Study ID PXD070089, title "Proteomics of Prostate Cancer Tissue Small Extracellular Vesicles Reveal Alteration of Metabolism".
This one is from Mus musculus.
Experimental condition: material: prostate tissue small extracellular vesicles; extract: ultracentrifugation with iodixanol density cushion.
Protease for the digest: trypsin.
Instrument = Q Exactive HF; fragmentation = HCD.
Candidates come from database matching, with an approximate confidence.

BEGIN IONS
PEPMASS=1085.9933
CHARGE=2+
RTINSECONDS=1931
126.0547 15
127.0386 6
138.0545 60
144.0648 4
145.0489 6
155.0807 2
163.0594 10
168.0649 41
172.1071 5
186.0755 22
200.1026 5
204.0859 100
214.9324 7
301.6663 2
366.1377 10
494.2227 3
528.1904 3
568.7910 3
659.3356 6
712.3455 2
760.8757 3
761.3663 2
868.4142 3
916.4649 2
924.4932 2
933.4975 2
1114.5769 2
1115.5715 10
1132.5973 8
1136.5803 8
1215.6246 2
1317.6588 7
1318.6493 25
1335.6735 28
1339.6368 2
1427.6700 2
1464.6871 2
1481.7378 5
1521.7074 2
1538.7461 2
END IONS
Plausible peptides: unidentified
Neutral mass: 2169.972 Da